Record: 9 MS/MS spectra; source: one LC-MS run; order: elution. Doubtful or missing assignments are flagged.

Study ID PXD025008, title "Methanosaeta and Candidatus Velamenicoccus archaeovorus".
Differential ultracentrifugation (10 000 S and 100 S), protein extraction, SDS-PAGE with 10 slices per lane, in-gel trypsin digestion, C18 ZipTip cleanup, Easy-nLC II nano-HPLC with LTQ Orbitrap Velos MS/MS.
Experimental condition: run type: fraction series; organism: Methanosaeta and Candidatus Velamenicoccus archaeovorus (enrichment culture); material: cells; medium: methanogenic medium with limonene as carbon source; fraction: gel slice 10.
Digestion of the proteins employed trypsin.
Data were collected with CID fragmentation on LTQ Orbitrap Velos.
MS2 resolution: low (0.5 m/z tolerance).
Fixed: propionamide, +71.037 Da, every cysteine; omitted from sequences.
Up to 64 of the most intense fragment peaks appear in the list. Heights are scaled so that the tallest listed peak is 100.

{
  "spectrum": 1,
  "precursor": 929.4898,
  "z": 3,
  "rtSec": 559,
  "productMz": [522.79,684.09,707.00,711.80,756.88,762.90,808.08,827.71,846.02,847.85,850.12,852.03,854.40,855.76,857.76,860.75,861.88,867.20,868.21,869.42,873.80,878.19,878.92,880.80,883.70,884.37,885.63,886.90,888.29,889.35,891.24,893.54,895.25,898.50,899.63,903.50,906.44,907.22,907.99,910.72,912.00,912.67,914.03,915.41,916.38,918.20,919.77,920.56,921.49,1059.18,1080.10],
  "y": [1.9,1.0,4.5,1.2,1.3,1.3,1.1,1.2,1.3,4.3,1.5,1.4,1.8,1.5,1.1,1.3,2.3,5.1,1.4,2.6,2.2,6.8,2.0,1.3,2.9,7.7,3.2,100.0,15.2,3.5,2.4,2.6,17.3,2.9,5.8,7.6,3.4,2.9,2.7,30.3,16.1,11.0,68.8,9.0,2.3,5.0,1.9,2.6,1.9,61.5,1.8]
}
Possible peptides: unassigned

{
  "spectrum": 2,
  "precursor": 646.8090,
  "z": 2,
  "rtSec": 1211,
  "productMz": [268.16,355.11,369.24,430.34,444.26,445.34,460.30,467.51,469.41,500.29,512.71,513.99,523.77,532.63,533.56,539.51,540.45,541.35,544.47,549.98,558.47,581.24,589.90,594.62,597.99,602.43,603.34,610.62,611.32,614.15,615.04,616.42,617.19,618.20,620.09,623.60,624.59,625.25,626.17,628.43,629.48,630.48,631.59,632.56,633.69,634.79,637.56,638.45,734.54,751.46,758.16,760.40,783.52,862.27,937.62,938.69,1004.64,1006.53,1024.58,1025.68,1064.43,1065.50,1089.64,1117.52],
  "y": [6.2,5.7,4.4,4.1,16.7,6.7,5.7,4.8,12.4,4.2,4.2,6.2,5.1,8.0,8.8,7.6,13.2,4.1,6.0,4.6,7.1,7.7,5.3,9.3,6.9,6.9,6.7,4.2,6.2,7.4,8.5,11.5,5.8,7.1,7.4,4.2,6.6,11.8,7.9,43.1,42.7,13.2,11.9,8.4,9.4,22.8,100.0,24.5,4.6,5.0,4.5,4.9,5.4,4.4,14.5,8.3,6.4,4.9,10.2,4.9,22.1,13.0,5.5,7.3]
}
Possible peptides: not identified

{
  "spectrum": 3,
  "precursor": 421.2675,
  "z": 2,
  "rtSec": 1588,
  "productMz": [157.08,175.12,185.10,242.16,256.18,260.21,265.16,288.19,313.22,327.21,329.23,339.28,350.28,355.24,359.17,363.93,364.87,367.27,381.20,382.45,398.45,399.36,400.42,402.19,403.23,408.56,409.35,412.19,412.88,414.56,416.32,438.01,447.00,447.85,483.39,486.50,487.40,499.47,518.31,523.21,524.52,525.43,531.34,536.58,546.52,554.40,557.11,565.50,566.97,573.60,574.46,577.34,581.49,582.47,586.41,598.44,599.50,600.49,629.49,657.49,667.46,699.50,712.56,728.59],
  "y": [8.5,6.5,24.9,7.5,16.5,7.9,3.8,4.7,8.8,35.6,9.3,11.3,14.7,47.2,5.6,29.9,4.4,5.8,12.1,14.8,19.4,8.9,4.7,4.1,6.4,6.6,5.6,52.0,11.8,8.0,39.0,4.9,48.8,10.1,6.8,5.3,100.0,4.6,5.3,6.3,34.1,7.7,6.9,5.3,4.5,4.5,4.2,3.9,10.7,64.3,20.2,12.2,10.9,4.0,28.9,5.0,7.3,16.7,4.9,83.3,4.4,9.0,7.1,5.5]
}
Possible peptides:
  LAAVAGALR | 0.98
Share of listed intensity explained: 43%
Order not fixed by the main ion series: L1-A2
Peak annotations:
157.08 → a2 or y1-H2O
175.12 → y1
185.10 → b2
256.18 → b3
288.19 → y2
329.23 → y7++
355.24 → b4
412.19 → precursor-H2O++
416.32 → y4
483.39 → b6
487.40 → y5
554.40 → b7
586.41 → y6
657.49 → y7
667.46 → b8

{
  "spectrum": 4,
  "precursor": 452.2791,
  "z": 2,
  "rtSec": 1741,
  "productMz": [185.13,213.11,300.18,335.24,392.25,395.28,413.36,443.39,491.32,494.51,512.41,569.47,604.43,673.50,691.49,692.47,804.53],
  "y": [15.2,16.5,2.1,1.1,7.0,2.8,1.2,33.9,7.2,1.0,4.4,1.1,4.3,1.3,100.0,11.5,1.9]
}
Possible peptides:
  IVKIDTSK | 0.70
  another sequence or form | 0.30
Peak annotations:
185.13 → a2
213.11 → b2
335.24 → y3
443.39 → precursor-H2O++
569.47 → b5
673.50 → y6-H2O
691.49 → y6
692.47 → y6 13C

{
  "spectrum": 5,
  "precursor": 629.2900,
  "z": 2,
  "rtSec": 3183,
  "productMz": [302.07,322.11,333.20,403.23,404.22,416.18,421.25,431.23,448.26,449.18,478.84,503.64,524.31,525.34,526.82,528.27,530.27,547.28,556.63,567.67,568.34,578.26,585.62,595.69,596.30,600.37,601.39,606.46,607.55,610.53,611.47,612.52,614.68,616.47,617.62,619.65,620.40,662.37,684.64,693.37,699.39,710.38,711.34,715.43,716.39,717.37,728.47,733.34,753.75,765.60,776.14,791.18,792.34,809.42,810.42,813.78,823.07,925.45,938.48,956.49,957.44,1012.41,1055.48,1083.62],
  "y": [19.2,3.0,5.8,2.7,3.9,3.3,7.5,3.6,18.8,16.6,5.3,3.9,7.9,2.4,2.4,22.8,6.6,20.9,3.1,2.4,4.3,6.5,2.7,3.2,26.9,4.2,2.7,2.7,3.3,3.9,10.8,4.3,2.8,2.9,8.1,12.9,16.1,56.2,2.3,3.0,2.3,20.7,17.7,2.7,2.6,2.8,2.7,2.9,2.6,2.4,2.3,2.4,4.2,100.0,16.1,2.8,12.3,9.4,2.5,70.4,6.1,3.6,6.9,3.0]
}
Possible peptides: no reliable match

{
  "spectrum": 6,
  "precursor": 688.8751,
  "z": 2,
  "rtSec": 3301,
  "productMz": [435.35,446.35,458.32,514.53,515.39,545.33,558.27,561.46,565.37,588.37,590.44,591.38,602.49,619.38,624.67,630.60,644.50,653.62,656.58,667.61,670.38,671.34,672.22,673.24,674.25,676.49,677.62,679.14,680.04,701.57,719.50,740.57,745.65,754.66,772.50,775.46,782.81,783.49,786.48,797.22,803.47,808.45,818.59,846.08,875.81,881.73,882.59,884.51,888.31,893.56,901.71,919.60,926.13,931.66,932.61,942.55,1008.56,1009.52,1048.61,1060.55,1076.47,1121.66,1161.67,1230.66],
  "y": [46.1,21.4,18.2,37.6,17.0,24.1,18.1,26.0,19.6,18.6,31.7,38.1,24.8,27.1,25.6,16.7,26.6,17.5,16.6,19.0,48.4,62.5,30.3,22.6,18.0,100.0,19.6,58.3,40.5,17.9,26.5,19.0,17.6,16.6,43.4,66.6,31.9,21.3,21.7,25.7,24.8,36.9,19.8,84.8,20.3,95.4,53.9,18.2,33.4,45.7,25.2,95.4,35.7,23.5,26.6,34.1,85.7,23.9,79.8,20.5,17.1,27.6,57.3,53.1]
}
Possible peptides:
  VGVIDCQGVLFR | 0.60
  another sequence or form | 0.40
Peak annotations:
435.35 → y3
561.46 → y9++
591.38 → y5
719.50 → y6
786.48 → b7
893.56 → y7
942.55 → b9
1008.56 → y8
1009.52 → y8 13C
1121.66 → y9

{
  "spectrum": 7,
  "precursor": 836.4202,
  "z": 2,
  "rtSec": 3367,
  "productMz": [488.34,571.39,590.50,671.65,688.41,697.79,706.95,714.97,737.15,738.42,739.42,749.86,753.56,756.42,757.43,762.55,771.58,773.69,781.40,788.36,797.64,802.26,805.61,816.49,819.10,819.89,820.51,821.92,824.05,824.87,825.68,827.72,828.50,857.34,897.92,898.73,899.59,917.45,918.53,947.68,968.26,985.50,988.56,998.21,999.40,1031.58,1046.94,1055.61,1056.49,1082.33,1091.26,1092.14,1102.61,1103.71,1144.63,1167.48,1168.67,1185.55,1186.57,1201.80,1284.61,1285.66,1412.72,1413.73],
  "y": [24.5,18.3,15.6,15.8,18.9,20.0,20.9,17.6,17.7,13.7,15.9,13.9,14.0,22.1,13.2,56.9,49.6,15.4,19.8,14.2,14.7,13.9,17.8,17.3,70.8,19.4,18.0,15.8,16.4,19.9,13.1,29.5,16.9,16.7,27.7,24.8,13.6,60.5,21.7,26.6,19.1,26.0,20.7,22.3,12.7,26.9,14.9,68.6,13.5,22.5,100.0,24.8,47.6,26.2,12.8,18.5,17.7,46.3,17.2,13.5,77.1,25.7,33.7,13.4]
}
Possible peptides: unknown

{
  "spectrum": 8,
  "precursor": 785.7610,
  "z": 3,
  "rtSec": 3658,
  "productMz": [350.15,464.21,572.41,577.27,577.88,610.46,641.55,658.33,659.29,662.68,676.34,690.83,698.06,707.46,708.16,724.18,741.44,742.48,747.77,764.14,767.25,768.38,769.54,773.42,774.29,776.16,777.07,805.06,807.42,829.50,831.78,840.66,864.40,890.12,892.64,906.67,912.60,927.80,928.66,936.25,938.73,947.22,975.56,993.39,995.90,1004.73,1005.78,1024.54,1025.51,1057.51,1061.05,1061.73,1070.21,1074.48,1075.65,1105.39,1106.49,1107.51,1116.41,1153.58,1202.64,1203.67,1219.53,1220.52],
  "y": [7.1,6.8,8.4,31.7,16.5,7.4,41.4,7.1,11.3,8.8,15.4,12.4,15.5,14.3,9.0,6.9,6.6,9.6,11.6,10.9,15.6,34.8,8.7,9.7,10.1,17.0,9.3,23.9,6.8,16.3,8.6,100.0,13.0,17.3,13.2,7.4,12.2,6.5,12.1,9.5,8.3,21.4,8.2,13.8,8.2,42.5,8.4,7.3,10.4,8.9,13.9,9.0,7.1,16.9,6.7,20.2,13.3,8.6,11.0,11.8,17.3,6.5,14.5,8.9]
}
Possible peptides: none found

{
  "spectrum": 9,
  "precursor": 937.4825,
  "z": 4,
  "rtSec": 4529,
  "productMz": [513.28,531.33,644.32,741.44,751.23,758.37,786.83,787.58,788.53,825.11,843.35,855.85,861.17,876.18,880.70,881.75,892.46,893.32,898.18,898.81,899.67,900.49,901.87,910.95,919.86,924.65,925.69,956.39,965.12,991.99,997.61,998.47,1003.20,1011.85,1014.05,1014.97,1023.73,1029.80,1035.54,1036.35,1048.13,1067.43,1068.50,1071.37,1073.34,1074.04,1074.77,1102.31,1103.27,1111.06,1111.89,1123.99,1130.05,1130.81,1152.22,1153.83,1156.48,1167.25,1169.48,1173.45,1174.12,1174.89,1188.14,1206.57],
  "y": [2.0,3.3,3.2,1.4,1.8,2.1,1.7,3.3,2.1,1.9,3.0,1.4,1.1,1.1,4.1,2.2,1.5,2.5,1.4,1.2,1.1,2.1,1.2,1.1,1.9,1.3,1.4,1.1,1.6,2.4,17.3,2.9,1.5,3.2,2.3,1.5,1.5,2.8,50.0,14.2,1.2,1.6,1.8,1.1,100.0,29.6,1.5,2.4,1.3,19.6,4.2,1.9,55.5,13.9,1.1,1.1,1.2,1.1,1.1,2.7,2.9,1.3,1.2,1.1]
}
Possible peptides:
  GGDMGIINPAEQFDKFNEVIATLDAGAVSPIFKGPK | 0.90
Share of listed intensity explained: 64%
Order not fixed by the main ion series: G1-D3, P9-K15, N17-K36
Peak annotations:
531.33 → b6
644.32 → b7
758.37 → b8
787.58 → b15++
997.61 → y28+++
1014.05 → y20++
1035.54 → y29+++
1073.34 → y30+++
1111.06 → y31+++
1130.05 → y32+++
1173.45 → y33+++